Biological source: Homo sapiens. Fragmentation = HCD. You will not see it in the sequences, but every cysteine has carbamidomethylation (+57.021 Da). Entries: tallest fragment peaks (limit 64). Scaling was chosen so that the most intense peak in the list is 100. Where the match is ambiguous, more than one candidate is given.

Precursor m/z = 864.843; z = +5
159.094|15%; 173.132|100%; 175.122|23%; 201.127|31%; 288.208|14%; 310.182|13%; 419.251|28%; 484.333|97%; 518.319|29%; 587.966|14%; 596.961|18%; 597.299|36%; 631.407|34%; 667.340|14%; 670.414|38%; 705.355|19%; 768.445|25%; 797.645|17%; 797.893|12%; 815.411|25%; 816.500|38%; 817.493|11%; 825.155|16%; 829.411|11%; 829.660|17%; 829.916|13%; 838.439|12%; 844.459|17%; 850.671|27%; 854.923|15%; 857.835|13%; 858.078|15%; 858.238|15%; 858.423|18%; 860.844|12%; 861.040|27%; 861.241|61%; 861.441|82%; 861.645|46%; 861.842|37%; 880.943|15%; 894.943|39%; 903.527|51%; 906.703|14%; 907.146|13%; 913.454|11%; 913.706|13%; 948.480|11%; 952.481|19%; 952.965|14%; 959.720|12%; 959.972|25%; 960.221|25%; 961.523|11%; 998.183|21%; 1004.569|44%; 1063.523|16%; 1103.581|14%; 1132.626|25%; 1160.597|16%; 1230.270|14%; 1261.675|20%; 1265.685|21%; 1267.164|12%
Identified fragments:
* 175.122 = y1
* 288.208 = y2
* 419.251 = y3
* 518.319 = y4
* 631.407 = y5
* 816.500 = y7
* 858.423 = b25+++
* 861.241 = prec-H2O^5
* 861.441 = prec-NH3^5
* 861.645 = prec-NH3^5 isotope
* 861.842 = prec-NH3^5 2nd isotope
* 903.527 = y8
* 1004.569 = y9
* 1063.523 = b30+++
* 1132.626 = y10
* 1160.597 = y20++
* 1261.675 = y11
* 1265.685 = y22++
What it could be:
#1 (ac)-RLGQGSGQGPKGSGACLHPLDSLEQKETQEQTSGQLVMLR (confidence 90%)
PTMs: acetylation on the N-terminus; Elemental formula: C179H299N57O63S2; Protein: EF-hand calcium-binding domain-containing protein 4B (CRACR2A, Q9BSW2); Residues: 14-53; Protein's organism: Homo sapiens; Observed mass: 4319.179 Da; Order not fixed by the main ion series: R1-H18, P19-L20, D21-Q25, K26-Q29, G34-Q35